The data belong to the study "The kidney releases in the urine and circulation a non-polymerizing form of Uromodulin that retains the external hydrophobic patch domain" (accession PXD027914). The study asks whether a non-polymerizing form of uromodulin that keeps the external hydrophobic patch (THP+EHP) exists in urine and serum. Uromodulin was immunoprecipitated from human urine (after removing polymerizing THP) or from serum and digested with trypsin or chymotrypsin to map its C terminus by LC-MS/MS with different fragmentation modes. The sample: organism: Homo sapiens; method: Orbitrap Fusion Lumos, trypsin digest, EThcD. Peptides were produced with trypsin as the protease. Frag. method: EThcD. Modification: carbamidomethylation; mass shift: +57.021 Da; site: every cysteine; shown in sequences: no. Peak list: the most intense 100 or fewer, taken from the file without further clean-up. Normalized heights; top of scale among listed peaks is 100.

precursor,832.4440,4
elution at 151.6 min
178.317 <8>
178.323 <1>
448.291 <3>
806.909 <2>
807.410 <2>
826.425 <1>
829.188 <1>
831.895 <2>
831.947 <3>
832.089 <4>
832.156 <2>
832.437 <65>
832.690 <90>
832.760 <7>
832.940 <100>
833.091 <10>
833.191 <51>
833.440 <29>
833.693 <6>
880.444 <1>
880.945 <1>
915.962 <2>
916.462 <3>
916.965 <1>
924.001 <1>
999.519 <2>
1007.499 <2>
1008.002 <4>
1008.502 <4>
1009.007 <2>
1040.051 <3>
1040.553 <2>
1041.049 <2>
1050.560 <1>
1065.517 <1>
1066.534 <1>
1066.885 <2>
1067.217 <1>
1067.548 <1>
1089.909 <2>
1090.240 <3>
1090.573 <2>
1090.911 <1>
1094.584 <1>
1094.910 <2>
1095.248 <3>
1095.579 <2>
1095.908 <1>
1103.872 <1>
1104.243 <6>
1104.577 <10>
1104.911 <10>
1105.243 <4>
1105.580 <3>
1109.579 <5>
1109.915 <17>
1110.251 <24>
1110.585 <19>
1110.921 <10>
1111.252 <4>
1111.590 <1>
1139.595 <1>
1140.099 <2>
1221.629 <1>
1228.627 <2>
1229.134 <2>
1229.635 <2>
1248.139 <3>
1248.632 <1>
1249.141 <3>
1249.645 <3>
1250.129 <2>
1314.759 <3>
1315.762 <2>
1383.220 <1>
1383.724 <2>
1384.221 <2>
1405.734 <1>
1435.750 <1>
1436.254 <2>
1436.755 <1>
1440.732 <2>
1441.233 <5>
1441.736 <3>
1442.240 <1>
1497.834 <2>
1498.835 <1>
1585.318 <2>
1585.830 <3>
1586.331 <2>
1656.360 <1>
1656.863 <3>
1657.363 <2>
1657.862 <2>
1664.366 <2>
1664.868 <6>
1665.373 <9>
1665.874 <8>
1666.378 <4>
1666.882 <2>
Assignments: z_14 1497.834, z_19^2+ 1040.051, z_21^2+ +AQ 1139.595, z_25^2+ 1383.220, z_26^2+ +D 1440.732, c_4 448.291, c_9 1050.560, c_14^2+ 806.909, c_15^2+ +F 880.444, c_16^2+ +A 915.962, c_18^2+ +SP 1008.002, c_19^2+ +D 1065.517, c_22^2+ +KVV 1228.627, c_26^2+ 1435.750, c_29^2+ +EGI 1585.318, z_12+1 1314.759, z_14+1 1498.835, prec^4+ 832.437, prec^3+ 1109.579, c_14^2+ iso1 807.410, prec^4+ iso1 832.690, prec^4+ iso2 832.940, prec^4+ iso3 833.191, c_15^2+ iso1 880.945, c_16^2+ iso1 916.462, c_16^2+ iso2 916.965, c_18^2+ iso1 1008.502, c_18^2+ iso2 1009.007, z_19^2+ iso1 1040.553, z_19^2+ iso2 1041.049, prec^3+ iso1 1109.915, prec^3+ iso2 1110.251, prec^3+ iso3 1110.585, z_21^2+ iso1 1140.099, c_22^2+ iso1 1229.134, c_22^2+ iso2 1229.635, z_12+1 iso1 1315.762, z_25^2+ iso1 1383.724, z_25^2+ iso2 1384.221, c_26^2+ iso1 1436.254, c_26^2+ iso2 1436.755, z_26^2+ iso1 1441.233, z_26^2+ iso2 1441.736, z_26^2+ iso3 1442.240, c_29^2+ iso1 1585.830, c_29^2+ iso2 1586.331
Ranked matches:
  LGIFDQPVYAQHPEFASPDKVVTIVTEGIR - very strong, 99%
Modified residues: none; Molecular formula: C153H236N38O45; Calculated monoisotopic mass: 3325.7347 Da; Intensity explained: 69%; Backbone bonds with an ion: 12 of 29; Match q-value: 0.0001